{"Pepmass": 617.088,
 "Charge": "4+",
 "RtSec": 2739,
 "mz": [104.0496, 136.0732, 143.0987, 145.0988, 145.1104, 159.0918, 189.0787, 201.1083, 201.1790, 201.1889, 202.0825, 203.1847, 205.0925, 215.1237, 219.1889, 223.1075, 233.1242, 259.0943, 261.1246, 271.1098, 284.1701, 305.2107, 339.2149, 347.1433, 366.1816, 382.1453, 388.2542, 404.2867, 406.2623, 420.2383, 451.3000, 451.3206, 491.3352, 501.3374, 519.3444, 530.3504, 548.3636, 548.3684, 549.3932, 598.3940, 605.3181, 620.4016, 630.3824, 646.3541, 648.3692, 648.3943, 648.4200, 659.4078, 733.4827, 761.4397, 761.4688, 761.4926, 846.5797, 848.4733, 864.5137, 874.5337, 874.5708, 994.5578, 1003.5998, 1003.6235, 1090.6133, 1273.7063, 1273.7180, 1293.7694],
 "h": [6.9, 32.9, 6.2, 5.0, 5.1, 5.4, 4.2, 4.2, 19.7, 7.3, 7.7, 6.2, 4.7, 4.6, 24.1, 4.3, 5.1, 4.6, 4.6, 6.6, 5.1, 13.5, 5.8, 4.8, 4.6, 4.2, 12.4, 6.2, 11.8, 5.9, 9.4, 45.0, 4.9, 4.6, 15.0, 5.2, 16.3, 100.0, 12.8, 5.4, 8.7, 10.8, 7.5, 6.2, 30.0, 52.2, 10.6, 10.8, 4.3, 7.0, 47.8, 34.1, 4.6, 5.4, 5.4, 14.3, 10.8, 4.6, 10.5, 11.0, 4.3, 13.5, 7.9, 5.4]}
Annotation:
451.3206,y(1)
548.3684,y(2)
406.2623,b(1)
519.3444,b(2)
648.3943,b(3)
761.4688,b(4)
874.5708,b(5)
1003.5998,b(6)
1090.6133,b(7)
659.4078,y(3)-NH3
501.3374,b(2)-H2O
630.3824,b(3)-H2O
1273.7063,b(9)-H2O
620.4016,a(3)
733.4827,a(4)
202.0825,internal SN
136.0732,immonium Y
305.2107,intact tag
Putative IDs: {"[iTRAQ8plex]-TLELLESNSYFGMQPK[iTRAQ8plex]": "near certain"}
Calculated mass: 2464.3133 Da; Matched intensity: 51%; Bonds covered: 9 of 15; Residues whose order the peaks leave open: N8-Q14

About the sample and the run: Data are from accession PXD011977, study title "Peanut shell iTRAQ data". The sample derives from Arachis hypogaea. Enzyme: trypsin. Spectrometer: TripleTOF 5600.